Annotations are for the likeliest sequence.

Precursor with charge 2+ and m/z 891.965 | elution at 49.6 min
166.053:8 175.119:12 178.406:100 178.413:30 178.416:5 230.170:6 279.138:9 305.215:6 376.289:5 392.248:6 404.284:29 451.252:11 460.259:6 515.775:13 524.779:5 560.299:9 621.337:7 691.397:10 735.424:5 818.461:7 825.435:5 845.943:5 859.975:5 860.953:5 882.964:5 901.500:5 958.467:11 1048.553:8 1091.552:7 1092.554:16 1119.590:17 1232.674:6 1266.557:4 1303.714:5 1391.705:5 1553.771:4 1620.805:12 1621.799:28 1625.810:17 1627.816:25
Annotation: 166.05 y1 +M[Oxidation] | 279.14 y2 +L | 404.28 b1 +[TMTpro]-V | 818.46 b5 | 1048.55 b7 +TE | 1119.59 b8 +A | 1232.67 b9 +L | 1303.71 b10 +A | 901.50 b6-H2O | 376.29 a1 | 882.96 precursor-H2O++ | 305.22 cleaved tag
What it could be:
#1 [TMTpro]-VPSTETEALASNLM[Oxidation] (confidence 90%)
Calculated mass: 1781.9042 Da
Share of listed intensity explained: 23%
Cleavages seen: 8 of 13
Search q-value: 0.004
Protein: Rab GDP dissociation inhibitor alpha (GDI1, P31150)
Residues: 119-132
Observed mass: 1781.915 Da
Termini: one end was not made by the enzyme
Residues whose order the peaks leave open: P2-E5, T6-E7, S11-N12

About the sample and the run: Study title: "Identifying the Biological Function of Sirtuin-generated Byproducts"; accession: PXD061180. Source organism: Homo sapiens. The sample: strain: HCT116; material: cell lysate; extract: soluble fraction after 48-58 °C heat gradient; multiplexed treatments: water control, O-acetyl-ADP-ribose, ADP-ribose, nicotinamide, NAD, AMP (1 mM each). Proteins were subjected to digestion with trypsin. Instrument used: Orbitrap Fusion Lumos. Fragmentation used: HCD.